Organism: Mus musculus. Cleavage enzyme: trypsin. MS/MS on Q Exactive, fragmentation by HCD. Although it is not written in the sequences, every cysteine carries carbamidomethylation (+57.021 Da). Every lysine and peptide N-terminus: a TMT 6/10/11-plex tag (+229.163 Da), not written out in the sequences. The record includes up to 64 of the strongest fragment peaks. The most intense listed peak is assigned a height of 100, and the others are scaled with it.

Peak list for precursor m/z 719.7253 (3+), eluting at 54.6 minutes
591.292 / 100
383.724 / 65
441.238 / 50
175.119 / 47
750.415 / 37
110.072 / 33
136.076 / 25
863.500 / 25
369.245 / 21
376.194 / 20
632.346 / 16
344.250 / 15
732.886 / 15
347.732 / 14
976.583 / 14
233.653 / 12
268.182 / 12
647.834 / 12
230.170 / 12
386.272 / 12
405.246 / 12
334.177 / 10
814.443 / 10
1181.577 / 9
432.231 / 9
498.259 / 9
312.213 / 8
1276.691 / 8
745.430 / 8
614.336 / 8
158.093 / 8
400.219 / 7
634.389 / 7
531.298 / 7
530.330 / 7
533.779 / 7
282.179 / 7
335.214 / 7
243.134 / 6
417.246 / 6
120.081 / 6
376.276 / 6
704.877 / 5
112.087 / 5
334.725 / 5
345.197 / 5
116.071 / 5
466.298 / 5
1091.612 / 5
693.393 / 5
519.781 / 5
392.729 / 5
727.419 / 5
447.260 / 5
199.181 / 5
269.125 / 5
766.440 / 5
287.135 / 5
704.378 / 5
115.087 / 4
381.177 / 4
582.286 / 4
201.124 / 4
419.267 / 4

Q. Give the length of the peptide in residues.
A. 18 amino acid residues.

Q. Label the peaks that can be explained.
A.
591.292,b10^2
383.724,b5^2
441.238,b6^2
175.119,y1
750.415,y6
136.076,imm(Y)
863.500,y7
732.886,b13^2
976.583,y8
233.653,b2-17^2
647.834,b11^2
230.170,whole tag
386.272,b1
334.177,int. LGY
1181.577,b10
432.231,b6-18^2
498.259,b8^2
1276.691,y12
158.093,y1-17
400.219,y3-17
634.389,b4-17
530.330,y4
533.779,b9^2
282.179,b3-17^2
243.134,int. LE
417.246,y3
704.877,b12^2+i
112.087,imm(R-17)
466.298,b2-17
1091.612,y9
693.393,y5
447.260,int. ILGY
766.440,b5
287.135,y2-17
704.378,b12^2
381.177,int. PPAD
582.286,b10-18^2

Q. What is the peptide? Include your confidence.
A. RPPADDGGADILGYILER, almost certain

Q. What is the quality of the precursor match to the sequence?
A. The m/z calculates to 719.7216, so the error is +5.2 ppm.